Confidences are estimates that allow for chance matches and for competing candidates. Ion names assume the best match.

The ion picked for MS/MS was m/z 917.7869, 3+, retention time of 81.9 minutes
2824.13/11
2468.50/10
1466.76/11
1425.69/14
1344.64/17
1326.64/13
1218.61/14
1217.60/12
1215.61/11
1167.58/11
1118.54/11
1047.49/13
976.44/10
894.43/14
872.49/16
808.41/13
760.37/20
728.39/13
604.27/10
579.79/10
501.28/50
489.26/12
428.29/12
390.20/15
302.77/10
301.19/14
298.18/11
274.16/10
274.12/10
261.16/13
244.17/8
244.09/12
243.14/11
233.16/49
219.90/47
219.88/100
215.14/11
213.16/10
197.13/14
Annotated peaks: y4 501.28; y7 760.37; y9 976.44; y10 1047.49; y11 1118.54; y12 1217.60; y12 iso1 1218.61
Candidate peptides:
1. NMITGTAQM(ox)DGAILVVAATDGAMPQTR with an M+2 precursor 0.30
2. NM(ox)ITGTAQMDGAILVVAATDGAMPQTR with an M+2 precursor 0.30
3. another sequence or form 0.40

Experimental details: Organism(s): Drosophila melanogaster. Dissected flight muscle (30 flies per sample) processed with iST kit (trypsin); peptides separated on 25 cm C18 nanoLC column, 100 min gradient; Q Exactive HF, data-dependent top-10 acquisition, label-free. Recorded for this sample: material: flight muscle. Digestion protease: trypsin. Measured on Q Exactive HF (HCD).